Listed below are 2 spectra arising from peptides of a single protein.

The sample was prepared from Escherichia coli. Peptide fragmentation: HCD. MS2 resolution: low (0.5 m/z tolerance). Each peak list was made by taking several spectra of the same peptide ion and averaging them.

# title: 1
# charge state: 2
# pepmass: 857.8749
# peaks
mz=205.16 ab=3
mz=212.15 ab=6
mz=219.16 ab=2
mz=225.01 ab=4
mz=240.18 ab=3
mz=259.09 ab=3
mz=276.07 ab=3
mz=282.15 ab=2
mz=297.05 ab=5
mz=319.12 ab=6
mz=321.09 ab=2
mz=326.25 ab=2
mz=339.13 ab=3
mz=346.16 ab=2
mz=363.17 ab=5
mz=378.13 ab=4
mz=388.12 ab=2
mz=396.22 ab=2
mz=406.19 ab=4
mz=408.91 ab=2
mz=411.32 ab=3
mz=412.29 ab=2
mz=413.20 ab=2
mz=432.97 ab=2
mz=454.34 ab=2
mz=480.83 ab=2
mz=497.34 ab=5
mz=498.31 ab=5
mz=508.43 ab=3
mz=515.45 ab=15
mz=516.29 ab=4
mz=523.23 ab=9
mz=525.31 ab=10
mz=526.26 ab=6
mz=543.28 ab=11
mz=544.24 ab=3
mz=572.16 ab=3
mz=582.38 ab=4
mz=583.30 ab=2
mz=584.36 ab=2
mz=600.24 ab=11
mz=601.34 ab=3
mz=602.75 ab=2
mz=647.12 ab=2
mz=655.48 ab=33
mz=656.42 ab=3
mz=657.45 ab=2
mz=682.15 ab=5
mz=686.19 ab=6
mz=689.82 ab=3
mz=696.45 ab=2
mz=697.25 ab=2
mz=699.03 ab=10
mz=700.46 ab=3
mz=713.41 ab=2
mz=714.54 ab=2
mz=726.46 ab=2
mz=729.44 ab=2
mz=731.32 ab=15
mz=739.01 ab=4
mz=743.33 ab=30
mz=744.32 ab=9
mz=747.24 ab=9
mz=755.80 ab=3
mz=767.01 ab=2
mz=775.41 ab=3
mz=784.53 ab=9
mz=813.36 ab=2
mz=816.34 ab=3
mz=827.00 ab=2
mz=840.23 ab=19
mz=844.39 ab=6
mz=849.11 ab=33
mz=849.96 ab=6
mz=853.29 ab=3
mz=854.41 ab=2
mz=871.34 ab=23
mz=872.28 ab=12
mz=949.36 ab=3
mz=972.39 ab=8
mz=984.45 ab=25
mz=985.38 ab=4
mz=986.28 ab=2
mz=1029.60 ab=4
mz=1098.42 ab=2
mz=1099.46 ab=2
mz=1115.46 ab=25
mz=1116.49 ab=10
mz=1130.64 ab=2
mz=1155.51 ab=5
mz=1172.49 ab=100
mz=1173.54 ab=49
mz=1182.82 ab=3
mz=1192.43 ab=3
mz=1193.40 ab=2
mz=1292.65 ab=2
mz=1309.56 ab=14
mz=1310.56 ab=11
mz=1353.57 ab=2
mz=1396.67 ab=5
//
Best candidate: FGNSHGMLQGYC(cam)STR [confident]
Ion assignments:
  276.07 y2 +TR
  363.17 y3 +S
  523.23 y4 +C(cam)
  686.19 y5 +Y
  743.33 y6 +G
  871.34 y7 +Q
  984.45 y8 +L
  1115.46 y9 +M
  1172.49 y10 +G
  1309.56 y11 +H
  655.48 y11^2+
  1396.67 y12 +S
  699.03 y12^2+
  755.80 y13^2+ +N
  784.53 y14^2+ +G
  205.16 b2 +FG
  319.12 b3 +N
  406.19 b4 +S
  543.28 b5 +H
  600.24 b6 +G
  731.32 b7 +M
  844.39 b8 +L
  972.39 b9 +Q
  515.45 b10^2+ +G
  1192.43 b11 +Y
  259.09 y2-NH3
  346.16 y3-NH3
  853.29 y7-H2O
  1098.42 y9-NH3
  1155.51 y10-NH3
  388.12 b4-H2O
  525.31 b5-H2O
  582.38 b6-H2O
  378.13 a4
  572.16 a6
  816.34 a8
  849.11 p-H2O^2+
  544.24 b5 13C
  601.34 b6 13C
  744.32 y6 13C
  872.28 y7 13C
  985.38 y8 13C
  1116.49 y9 13C
  1173.54 y10 13C
  1193.40 b11 13C
  1310.56 y11 13C

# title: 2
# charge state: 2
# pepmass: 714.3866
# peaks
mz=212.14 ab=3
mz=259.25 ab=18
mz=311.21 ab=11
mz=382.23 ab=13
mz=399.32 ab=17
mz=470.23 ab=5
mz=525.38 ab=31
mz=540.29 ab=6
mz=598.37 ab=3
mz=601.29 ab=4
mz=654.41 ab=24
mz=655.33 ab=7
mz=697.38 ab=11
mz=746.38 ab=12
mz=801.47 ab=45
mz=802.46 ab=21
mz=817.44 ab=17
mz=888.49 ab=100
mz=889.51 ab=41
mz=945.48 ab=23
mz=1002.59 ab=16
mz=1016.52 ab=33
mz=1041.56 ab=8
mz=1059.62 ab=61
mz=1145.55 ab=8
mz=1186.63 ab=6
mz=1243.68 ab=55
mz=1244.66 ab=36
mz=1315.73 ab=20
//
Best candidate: IAGQGLSFEQML(+6)K [confident]
Ion assignments:
  525.38 y4
  654.41 y5 +E
  801.47 y6 +F
  888.49 y7 +S
  1186.63 y10 +QGL
  1243.68 y11 +G
  540.29 b6
  1041.56 y9-NH3
  1145.55 b11-NH3
  399.32 a5
  746.38 a8
  655.33 y5 13C
  802.46 y6 13C
  889.51 y7 13C
  1244.66 y11 13C

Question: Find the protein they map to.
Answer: Metalloprotease PmbA (pmbA, P0AFK0).

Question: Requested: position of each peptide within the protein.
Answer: FGNSHGMLQGYCSTR (172-186), IAGQGLSFEQMLK (353-365).

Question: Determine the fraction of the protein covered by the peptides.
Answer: Coverage: 28 of 450 residues, 6%.